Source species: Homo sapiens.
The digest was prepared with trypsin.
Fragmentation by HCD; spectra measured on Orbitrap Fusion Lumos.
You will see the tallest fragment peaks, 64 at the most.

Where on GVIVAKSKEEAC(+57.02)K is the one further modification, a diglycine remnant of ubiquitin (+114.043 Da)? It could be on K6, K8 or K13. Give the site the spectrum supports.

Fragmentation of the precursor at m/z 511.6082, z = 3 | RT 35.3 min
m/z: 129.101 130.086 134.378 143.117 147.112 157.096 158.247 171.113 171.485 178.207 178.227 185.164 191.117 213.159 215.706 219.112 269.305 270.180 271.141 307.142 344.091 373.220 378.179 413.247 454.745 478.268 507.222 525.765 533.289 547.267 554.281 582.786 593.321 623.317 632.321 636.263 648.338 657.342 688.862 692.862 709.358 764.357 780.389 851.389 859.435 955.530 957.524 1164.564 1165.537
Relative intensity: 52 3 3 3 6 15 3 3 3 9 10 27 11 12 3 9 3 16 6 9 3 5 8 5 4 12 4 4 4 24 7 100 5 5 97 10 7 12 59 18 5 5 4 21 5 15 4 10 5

The site turns out to be K6: GVIVAK(+114.04)SKEEAC(+57.02)K. The signal assigned to y6 at 764.357 and y7 at 851.389 is compatible with K6 and not with K8. When tested against y2 at 307.142, y5 at 636.263 and y7 at 851.389, the placement at K6 holds and the placement at K13 does not.

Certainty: 99%
Fragment assignments: 129.101: a2 | 130.086: y1-NH3 | 143.117: VA-CO internal | 147.112: y1 | 157.096: b2 | 171.113: VA internal | 185.164: VI-CO internal | 213.159: VI internal | 270.180: b3 | 307.142: y2 | 378.179: y3 | 413.247: VAK(+114.04) internal | 507.222: y4 | 547.267: y8++ | 582.786: y9++ | 623.317: y10-H2O++ | 632.321: y10++ | 636.263: y5 | 688.862: y11++ | 764.357: y6 | 851.389: y7 | 1164.564: y9